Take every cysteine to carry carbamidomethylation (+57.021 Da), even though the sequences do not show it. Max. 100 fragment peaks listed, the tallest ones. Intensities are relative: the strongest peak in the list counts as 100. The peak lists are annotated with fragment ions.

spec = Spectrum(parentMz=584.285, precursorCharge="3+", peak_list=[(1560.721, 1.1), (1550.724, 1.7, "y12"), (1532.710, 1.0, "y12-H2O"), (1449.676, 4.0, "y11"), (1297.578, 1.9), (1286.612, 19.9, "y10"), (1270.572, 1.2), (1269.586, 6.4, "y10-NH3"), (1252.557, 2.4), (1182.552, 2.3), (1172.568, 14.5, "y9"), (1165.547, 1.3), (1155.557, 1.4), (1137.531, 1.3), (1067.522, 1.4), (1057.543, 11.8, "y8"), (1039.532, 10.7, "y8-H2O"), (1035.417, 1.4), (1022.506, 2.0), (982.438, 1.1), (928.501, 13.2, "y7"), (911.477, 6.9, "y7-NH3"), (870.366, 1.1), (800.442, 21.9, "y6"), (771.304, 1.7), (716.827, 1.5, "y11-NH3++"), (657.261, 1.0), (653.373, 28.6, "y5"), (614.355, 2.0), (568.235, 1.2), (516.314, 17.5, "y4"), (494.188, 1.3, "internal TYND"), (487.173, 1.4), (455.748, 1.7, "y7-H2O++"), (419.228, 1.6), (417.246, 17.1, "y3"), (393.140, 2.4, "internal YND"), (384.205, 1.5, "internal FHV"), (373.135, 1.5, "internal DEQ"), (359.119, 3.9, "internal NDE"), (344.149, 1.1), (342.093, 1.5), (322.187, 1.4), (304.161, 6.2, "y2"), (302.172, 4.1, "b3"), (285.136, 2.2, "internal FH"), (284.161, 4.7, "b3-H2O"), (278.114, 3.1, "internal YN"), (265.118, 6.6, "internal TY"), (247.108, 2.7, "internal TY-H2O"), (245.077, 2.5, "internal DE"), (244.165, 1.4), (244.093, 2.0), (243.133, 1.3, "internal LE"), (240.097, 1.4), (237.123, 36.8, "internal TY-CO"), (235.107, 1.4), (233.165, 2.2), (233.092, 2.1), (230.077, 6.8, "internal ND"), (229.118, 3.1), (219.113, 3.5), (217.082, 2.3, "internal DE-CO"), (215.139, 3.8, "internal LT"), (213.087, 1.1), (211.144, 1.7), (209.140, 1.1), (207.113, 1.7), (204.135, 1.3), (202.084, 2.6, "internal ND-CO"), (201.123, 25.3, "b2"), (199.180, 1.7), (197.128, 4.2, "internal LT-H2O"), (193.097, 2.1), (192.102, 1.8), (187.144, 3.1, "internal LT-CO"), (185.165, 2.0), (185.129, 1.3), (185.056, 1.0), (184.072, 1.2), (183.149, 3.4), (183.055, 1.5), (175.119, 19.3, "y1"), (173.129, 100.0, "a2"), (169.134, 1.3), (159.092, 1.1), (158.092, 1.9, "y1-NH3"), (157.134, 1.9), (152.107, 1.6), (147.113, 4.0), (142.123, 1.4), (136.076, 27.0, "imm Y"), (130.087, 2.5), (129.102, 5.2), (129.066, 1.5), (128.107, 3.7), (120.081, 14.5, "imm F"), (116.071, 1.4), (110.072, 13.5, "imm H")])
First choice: SLTYNDEQFHVLER
ID confidence: 0.99
Mods: none
Theoretical neutral mass: 1749.8322 Da
Bond coverage: 12 of 13
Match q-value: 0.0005
Precursor neutral mass: 1749.833 Da

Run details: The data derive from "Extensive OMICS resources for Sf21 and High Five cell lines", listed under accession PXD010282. The study covers Spodoptera frugiperda and Trichoplusia ni. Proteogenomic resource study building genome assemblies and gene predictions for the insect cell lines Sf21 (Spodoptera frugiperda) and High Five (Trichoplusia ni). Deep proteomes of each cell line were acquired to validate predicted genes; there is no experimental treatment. Recorded for this sample: strain: Sf21; material: cells; extract: tryptic peptides, high pH reversed-phase prefractionated; method: MaxQuant Andromeda peak list, HCD FTMS. The peptides result from digestion with trypsin. Processing: isotope clusters collapsed and converted to charge 1; other peaks left as measured.